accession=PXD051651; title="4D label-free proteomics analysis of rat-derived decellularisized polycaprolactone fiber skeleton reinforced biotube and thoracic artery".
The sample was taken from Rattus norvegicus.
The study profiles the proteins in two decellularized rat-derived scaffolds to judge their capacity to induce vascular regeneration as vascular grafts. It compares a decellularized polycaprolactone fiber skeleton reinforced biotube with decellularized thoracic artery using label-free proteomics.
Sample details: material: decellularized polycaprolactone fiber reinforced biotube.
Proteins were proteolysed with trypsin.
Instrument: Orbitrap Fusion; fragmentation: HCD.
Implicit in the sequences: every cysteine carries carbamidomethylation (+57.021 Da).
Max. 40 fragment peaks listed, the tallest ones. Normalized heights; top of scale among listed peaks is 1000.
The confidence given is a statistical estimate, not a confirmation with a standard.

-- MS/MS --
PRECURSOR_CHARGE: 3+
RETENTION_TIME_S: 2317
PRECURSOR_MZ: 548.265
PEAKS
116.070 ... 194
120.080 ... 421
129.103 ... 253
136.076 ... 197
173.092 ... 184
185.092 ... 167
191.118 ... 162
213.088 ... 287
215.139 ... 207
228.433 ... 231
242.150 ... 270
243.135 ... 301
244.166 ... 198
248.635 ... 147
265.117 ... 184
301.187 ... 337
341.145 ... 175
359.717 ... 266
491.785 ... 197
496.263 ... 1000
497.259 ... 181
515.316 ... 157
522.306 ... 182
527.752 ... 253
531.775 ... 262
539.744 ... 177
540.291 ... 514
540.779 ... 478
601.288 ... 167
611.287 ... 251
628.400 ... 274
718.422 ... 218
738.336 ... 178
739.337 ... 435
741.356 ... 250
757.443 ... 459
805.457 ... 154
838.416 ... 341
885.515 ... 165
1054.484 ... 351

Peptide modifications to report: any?
No modifications to list.

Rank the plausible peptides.
GALEAFSEVQDPHSR
Probability correct: 99%

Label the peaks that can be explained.
120.080 F immonium, 242.150 b(3), 248.635 y(4)²⁺, 341.145 int QDP, 496.263 y(4), 527.752 y(9)²⁺, 601.288 y(10)²⁺, 611.287 y(5), 739.337 y(6), 838.416 y(7), 1054.484 y(9)

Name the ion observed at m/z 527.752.
You are looking at y(9)²⁺ at m/z 527.752, which corresponds to the last 9 residues (SEVQDPHSR), charge 2+.

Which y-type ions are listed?
y4, y5, y6, y7, y9 and y10.

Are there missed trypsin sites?
No missed sites.

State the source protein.
Neutrophil cytosol factor 2 (Ncf2, A7E3N2), residues 24 to 38.